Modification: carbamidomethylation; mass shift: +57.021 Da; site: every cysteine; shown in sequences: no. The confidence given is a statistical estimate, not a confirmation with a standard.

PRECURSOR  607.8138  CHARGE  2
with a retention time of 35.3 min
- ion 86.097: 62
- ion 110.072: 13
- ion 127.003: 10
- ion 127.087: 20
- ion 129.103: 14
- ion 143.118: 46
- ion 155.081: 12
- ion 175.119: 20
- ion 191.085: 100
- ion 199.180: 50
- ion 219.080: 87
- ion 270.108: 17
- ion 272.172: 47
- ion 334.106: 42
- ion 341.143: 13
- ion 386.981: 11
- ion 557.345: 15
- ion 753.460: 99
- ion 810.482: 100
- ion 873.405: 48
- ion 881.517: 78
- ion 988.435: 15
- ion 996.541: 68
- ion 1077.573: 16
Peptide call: M[+15.9949]ADAGPVTALPR, probability 99%
Formula: C51H87N15O17S
Theoretical neutral mass: 1213.6125 Da
Mass error: +0.4 ppm
Explained intensity: 76%
Backbone bonds with an ion: 7 of 11
Precursor neutral mass: 1213.613 Da
Ions assigned: a2 (191.09), y8 (810.48), y7 (753.46), b2 (219.08), y9 (881.52), y10 (996.54), imm. L/I (86.10), y2 (272.17), b3 (334.11), y1 (175.12), b3-CH4SO (270.11), y5 (557.35), b4-CH4SO (341.14), b2-CH4SO (155.08)

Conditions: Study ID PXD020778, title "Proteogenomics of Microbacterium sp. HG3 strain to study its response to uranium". The sample material stems from Microbacterium sp. Experimental condition: strain: HG3. enzyme=trypsin. Mass spectrometer used: Q Exactive HF.